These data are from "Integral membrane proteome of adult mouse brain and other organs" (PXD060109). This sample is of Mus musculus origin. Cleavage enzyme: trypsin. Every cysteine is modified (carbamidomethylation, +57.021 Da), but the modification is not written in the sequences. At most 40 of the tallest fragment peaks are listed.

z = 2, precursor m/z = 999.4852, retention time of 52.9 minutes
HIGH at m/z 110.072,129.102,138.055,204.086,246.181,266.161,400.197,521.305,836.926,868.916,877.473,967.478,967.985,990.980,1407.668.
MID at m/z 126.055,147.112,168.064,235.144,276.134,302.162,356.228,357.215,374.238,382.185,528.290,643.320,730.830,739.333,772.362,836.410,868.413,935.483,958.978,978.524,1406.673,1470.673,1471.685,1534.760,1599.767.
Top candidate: YVHKDETM[+15.9949]TPSTAFQVK (confidence 0.99)
Mods: oxidation on M8 | Formula: C88H136N22O29S | Calculated monoisotopic mass: 1996.9564 Da | Protein: Contactin-1 (Cntn1, P12960)
Peaks accounted for: 110.072 imm. H | 129.102 y1-H2O+ | 147.112 y1+ | 235.144 a2+ | 246.181 y2+ | 266.161 int(HK) | 276.134 int(FQ) | 356.228 y3-H2O+ | 357.215 y3-NH3+ | 374.238 y3+ | 382.185 b3-H2O+ | 400.197 b3+ | 521.305 y4+ | 528.290 b4+ | 643.320 b5+ | 739.333 b13++ | 772.362 b6+ | 868.413 y15++ | 877.473 y8+ | 967.478 parent-CH4SO++ | 978.524 y9+ | 990.980 parent-NH3++ | 1406.673 y13-CH4SO+ | 1407.668 y13-CH4SO+ isotope | 1470.673 y13+ | 1471.685 y13+ isotope | 1534.760 y14-CH4SO+